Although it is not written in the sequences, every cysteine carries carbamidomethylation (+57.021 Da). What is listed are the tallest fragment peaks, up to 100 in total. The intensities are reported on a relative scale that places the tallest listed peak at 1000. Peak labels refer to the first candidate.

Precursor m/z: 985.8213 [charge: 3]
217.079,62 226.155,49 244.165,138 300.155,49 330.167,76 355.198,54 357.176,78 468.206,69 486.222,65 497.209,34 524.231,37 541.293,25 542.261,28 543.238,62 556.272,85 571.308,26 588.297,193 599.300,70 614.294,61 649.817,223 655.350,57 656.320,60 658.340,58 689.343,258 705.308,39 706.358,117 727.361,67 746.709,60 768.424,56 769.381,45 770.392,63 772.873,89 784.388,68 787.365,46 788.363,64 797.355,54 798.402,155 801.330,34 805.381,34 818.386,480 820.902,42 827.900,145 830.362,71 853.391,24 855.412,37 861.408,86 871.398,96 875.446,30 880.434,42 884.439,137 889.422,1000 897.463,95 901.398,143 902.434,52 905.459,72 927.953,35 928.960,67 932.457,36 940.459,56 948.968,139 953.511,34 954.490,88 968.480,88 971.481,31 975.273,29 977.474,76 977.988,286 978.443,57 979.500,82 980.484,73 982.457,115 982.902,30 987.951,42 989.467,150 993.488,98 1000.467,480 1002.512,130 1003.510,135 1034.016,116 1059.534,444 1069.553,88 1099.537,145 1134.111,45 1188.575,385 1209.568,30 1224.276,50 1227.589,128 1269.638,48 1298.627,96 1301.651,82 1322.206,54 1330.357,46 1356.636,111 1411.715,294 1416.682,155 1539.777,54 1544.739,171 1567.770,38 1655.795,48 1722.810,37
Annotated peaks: 244.165: y2 +PK, 588.297: y5 +TNE, 689.343: y6 +T, 818.386: y7 +E, 889.422: y8 +A, 1002.512: y9 +I, 1059.534: y10 +G, 1188.575: y11 +E, 1301.651: y12 +L, 1416.682: y13 +D, 1544.739: y14 +Q, 772.873: y14^2+, 928.960: y17^2+ +QAI, 217.079: b2 +SE, 330.167: b3 +I, 830.362: b9, 901.398: b10 +A, 1000.467: b11 +V, 1099.537: b12 +V, 1227.589: b13 +Q, 1298.627: b14 +A, 1411.715: b15 +I, 1539.777: b16 +Q, 226.155: y2-H2O, 355.198: y3-H2O, 820.902: y15-NH3^2+, 982.457: b11-H2O, 1209.568: b13-H2O, 300.155: internal EIG, 357.176: internal IQD, 1003.510: y9 M+1
Call: SEIGGSGNQAVVQAIQDLEGIAETTNEPK 99%
Modified residues: none
Chemical formula: C123H203N35O49
Monoisotopic mass: 2954.4469 Da
Backbone bonds with an ion: 19 of 28
Measured neutral mass: 2954.442 Da

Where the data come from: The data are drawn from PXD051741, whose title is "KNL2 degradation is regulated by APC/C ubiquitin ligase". Organism of origin: Arabidopsis thaliana. Recorded for this sample: extract: IgG bead affinity purification, in-gel tryptic digest. Proteins were digested with trypsin. The instrument used was maXis.